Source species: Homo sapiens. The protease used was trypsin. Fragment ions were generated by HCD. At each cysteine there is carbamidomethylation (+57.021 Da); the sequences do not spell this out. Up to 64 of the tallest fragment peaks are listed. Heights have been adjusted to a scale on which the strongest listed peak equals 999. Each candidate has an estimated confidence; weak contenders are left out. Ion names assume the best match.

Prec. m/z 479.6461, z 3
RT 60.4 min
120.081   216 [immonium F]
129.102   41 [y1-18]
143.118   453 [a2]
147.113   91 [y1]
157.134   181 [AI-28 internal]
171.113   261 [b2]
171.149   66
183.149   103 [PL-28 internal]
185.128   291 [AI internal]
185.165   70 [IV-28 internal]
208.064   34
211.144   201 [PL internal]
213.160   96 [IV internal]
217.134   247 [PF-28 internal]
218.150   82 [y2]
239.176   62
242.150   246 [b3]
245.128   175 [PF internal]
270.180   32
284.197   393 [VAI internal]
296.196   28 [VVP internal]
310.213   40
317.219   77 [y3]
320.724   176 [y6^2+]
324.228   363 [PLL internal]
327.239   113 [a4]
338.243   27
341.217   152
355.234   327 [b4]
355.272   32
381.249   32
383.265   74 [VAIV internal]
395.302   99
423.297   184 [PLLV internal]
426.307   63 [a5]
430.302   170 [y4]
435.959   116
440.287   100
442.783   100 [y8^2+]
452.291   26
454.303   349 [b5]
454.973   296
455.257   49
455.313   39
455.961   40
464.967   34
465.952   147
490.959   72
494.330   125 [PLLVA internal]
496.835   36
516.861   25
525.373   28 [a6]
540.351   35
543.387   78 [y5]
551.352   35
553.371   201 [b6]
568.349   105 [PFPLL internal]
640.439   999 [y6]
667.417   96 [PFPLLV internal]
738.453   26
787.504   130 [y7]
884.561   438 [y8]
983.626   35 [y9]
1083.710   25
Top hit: AVAIVVPFPLLVAK (prob. 99%)
Molecular formula: C72H121N15O15; Calculated mass: 1435.9167 Da; Intensity explained: 82%; Cleavages seen: 12 of 13; Observed mass: 1435.916 Da; Residues whose order the peaks leave open: A1-V2